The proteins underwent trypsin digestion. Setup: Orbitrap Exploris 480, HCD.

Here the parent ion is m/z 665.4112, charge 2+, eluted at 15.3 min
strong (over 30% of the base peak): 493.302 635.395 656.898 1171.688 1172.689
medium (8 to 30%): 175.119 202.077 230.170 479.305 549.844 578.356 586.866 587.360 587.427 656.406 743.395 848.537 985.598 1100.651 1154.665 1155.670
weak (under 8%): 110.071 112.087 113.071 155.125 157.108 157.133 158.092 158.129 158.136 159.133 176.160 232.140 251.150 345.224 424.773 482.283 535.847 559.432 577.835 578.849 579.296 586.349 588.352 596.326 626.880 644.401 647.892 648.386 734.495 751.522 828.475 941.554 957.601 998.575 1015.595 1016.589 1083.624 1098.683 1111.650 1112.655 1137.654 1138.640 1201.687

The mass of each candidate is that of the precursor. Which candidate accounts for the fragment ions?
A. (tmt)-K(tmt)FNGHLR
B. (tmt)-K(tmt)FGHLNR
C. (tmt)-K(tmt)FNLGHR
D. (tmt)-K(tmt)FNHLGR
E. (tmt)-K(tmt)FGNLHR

Answer: D

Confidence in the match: very high
Fragment annotation: H immonium = 110.071; R-NH3 immonium = 112.087; y1-H2O = 157.108; y1-NH3 = 158.092; y1 = 175.119; cleaved tag = 230.170; y2 = 232.140; y3 = 345.224; y4 = 482.283; b4 2+ = 493.302; b5 2+ = 549.844; a1 = 559.432; b6 2+ = 578.356; y5-NH3 = 579.296; b1 = 587.427; y5 = 596.326; p-H2O 2+ = 656.406; p-NH3 2+ = 656.898; b2 = 734.495; y6 = 743.395; b3 = 848.537; a4 = 957.601; b4 = 985.598; b5 = 1098.683